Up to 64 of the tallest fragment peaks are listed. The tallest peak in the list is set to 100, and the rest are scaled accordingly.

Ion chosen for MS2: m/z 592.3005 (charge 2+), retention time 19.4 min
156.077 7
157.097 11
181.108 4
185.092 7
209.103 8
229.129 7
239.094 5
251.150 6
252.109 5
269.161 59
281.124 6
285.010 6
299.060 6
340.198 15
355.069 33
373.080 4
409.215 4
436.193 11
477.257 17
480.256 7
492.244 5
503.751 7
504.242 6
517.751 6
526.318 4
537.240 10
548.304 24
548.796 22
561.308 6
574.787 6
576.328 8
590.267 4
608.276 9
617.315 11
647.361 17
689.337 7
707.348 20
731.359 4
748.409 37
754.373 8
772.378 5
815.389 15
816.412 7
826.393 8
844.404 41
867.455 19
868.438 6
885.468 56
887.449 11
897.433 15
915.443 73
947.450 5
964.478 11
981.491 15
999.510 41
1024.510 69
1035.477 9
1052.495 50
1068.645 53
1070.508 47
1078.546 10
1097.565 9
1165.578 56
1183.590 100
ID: SPNHTAVHAHL
Posterior probability: 99%
Other possibilities: none in contention
PTMs: none | Measured neutral mass: 1182.586 Da | Residues the ladder does not order: S1-P2
Peak labels:
mz,ion
269.161,y2
340.198,y3
477.257,y4
576.328,y5
647.361,y6
748.409,y7
885.468,y8
999.510,y9
185.092,b2
436.193,b4
537.240,b5
608.276,b6
707.348,b7
844.404,b8
915.443,b9
1052.495,b10
251.150,y2-H2O
867.455,y8-H2O
1078.546,y10-H2O
281.124,b3-H2O
590.267,b6-H2O
689.337,b7-H2O
826.393,b8-H2O
897.433,b9-H2O
1035.477,b10-NH3
517.751,b10-H2O++
157.097,a2
816.412,a8
887.449,a9
1024.510,a10
1183.590,parent
181.108,internal HA-CO
209.103,internal HA
252.109,internal NH

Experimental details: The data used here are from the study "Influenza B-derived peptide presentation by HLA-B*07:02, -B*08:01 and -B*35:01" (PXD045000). The material is from Homo sapiens. Sample details: strain: C1R.B*07:02; material: B-lymphoblastoid cells; genotype: transfected with HLA-B*07:02; treatment: uninfected; extract: HLA class I peptides immunopurified with W6/32 antibody; fraction: pool 9. Which protease was used? None; the peptides were measured undigested. Recorded on Q Exactive.